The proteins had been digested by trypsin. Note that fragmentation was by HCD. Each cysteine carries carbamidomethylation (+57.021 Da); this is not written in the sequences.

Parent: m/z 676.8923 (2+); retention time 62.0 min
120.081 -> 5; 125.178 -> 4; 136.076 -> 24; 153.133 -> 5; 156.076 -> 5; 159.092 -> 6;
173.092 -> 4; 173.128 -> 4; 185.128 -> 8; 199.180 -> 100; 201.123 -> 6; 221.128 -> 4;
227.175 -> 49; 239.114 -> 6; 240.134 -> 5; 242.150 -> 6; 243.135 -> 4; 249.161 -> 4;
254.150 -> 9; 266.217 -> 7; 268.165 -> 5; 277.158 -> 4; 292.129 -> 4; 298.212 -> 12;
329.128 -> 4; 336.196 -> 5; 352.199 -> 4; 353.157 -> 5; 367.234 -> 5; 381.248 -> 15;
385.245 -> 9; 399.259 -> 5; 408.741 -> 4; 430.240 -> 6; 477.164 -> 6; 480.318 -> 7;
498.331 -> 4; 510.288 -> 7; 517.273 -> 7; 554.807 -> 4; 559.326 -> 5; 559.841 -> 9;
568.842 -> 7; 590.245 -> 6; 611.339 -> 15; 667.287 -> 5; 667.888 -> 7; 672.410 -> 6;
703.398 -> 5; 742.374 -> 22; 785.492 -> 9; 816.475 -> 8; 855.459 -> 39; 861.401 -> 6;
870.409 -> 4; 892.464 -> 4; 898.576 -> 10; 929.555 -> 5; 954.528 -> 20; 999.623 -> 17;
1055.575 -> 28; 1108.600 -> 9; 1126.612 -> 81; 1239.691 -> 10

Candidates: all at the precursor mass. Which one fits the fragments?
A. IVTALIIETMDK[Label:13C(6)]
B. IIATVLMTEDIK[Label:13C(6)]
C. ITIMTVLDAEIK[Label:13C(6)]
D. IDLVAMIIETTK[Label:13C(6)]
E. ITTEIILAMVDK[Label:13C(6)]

Answer: B

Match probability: 0.99
Fragment assignments: 153.133 = y1+; 173.092 = internal AT; 173.128 = internal TV-CO; 185.128 = internal IA; 199.180 = a2+; 201.123 = internal TV; 227.175 = b2+; 266.217 = y2+; 298.212 = b3+; 381.248 = y3+; 385.245 = internal IATV; 399.259 = b4+; 477.164 = internal MTED; 480.318 = b5-H2O+; 498.331 = b5+; 510.288 = y4+; 554.807 = y10-H2O++; 611.339 = y5+; 667.888 = precursor-H2O++; 742.374 = y6+; 855.459 = y7+; 954.528 = y8+; 1055.575 = y9+; 1108.600 = y10-H2O+; 1126.612 = y10+; 1239.691 = y11+